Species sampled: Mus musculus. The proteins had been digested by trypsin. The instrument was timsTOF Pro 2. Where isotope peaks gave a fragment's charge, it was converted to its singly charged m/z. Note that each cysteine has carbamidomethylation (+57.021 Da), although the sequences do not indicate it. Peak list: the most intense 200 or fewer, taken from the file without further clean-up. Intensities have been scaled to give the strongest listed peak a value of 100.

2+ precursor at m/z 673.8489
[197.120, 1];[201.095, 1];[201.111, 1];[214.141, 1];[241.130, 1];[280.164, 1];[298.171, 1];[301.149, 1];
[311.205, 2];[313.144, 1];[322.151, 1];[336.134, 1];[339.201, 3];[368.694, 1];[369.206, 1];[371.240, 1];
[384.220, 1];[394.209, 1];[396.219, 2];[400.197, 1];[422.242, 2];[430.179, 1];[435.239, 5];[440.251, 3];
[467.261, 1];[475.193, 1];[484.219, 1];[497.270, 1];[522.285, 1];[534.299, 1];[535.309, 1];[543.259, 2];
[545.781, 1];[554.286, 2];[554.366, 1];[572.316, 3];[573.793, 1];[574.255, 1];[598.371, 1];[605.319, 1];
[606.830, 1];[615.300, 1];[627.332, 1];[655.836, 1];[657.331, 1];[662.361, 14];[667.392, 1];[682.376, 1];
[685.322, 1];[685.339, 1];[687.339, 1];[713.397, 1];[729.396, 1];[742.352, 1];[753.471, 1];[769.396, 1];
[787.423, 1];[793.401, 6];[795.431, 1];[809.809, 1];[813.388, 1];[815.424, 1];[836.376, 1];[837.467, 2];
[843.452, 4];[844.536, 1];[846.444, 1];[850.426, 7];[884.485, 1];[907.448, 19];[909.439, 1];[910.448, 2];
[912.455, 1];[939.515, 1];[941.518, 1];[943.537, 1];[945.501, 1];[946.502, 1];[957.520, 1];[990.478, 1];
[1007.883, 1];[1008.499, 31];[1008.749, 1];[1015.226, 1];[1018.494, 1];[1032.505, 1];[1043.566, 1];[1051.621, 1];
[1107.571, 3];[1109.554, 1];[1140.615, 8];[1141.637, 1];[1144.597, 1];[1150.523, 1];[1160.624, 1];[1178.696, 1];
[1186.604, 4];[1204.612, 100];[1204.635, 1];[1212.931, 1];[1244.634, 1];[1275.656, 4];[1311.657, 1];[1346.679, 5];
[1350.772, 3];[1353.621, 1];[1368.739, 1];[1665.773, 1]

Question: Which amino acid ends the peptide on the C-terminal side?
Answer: Arginine, i.e. R.

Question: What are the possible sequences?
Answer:
#1 AAPVTGGMGAVLM(ox)R, probability 0.99

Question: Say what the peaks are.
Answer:
1204.61  y12
1008.50  y10
907.45  y9
662.36  y6
1140.62  y12-CH4SO
850.43  y8
793.40  y7
1346.68  prec
435.24  y3
1186.60  y12-H2O
843.45  y9-CH4SO
1275.66  y13
1107.57  y11
339.20  b4
440.25  b5
311.21  a4
554.29  b7
422.24  b5-H2O
543.26  PVTGGM internal
742.35  b9
813.39  b10
534.30  y4
990.48  y10-H2O
685.34  b8
497.27  b6
322.15  y2
371.24  y3-CH4SO
1043.57  y11-CH4SO
912.46  b11

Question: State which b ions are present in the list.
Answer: b4, b5, b6, b7, b8, b9, b10 and b11.

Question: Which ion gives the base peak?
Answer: m/z 1204.612: y12, the last 12 residues (PVTGGMGAVLMR), charge 1+.

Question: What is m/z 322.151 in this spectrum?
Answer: The m/z 322.151 peak is y2, meaning the last 2 residues (MR), charge 1+.